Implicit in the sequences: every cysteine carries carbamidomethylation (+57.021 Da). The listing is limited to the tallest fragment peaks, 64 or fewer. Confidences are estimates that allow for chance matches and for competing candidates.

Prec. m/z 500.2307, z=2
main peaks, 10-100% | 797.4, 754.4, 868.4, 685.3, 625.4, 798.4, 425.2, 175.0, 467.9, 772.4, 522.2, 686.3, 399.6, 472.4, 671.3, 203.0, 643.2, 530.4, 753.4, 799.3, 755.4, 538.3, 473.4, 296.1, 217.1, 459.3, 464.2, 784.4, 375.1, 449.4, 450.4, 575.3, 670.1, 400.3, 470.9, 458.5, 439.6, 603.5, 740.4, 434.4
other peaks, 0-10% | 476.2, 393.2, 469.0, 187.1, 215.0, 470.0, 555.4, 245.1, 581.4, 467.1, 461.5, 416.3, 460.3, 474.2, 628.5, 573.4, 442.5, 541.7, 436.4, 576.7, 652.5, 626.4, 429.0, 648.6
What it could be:
- MAGDSLYSR - high, 99%
Modifications: none; Calculated mass: 998.4491 Da; Mass error: -2.3 ppm; Matched intensity: 35%; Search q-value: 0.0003; Source protein: Actin-binding LIM protein 2 (Ablim2, Q8BL65); Neutral mass: 998.447 Da
Assigned peaks: 425.2 is y3 | 538.3 is y4 | 625.4 is y5 | 740.4 is y6 | 797.4 is y7 | 868.4 is y8 | 203.0 is b2 | 375.1 is b4 | 575.3 is b6 | 245.1 is y2-NH3 | 175.0 is a2 or y1 | 626.4 is y5 iso1 | 798.4 is y7 iso1

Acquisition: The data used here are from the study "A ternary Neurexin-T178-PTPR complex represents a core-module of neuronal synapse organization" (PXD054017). Species listed for the study: Mus musculus and Rattus norvegicus. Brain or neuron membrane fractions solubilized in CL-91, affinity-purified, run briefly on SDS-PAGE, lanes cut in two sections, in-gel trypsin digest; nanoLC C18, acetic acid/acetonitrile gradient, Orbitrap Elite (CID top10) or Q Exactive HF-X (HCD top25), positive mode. Experimental condition: material: brain membrane fraction; treatment: affinity purification with anti-NRX1A; method: Orbitrap Elite, CID top10. The peptides result from digestion with trypsin. Spectra were acquired by CID fragmentation. Low-resolution MS/MS; allow 0.5 m/z on fragment masses.